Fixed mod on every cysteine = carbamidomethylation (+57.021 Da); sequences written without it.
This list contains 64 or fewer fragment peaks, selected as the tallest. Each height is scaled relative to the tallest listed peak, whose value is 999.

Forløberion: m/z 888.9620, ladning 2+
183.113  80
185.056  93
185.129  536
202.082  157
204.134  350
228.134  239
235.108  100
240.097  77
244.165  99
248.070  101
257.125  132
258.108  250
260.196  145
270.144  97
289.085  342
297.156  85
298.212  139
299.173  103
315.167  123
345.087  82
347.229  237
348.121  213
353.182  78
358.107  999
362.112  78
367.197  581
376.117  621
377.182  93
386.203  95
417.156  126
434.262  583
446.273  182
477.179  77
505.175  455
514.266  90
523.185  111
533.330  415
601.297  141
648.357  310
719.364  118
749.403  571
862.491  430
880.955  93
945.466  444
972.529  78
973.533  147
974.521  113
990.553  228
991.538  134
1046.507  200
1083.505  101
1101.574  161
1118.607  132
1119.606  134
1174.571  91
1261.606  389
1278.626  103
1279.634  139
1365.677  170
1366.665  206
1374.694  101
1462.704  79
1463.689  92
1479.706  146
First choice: LAINSCQQLTDVSSLK
Posterior probability: 99%
Runners-up: nothing close
PTMs: only the fixed ones; Molecular formula: C74H129N21O27S; Monoisotopic mass: 1775.9087 Da; Bond coverage: 13 of 15; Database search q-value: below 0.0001; Protein: Cysteine-leucine rich protein (LMXM_33_0550, E9B4M4); Organism: Leishmania mexicana; Residues whose order the peaks leave open: L1-A2, L15-K16
What each peak is: b2 = 185.13, y2 = 260.20, internal INS-H2O = 297.16, b3 = 298.21, internal AIN = 299.17, internal INS = 315.17, y3 = 347.23, internal NSC = 362.11, internal AINS = 386.20, internal CQQ = 417.16, y4 = 434.26, y5 = 533.33, y6 = 648.36, y7 = 749.40, y8 = 862.49, y9-H2O = 972.53, y9-NH3 = 973.53, y9 = 990.55, y10-NH3 = 1101.57, y10 = 1118.61, y10 iso1 = 1119.61, y11-NH3 = 1261.61, y11 = 1278.63, y11 iso1 = 1279.63, y12 = 1365.68, y13 = 1479.71
Probably mixed in: AADFLSQTPEGTDALSR (2+, m/z 889.93): b3 = 258.11, y4 = 446.27, y7 = 719.36, y9 = 945.47, y10 = 1046.51, y11 = 1174.57, y13 = 1374.69

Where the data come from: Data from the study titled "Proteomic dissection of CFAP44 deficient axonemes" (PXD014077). Taxonomy: Leishmania mexicana MHOM/GT/2001/U1103. Promastigotes extracted with 1% octylglucoside, then 1M NaCl; flagellar skeletons purified by sucrose gradient centrifugation; FASP tryptic digestion; LC-MS/MS on Q Exactive; label-free quantitation (SINQ). Experimental condition: strain: MHOM/GT/2001/U1103 Cas9 T7; material: flagellar skeletons (axonemes) of promastigotes; genotype: parental (Cas9 T7); extract: detergent- and salt-insoluble flagellar skeleton fraction. Digest: trypsin. The measurements used Q Exactive as the mass spectrometer and HCD for fragmentation.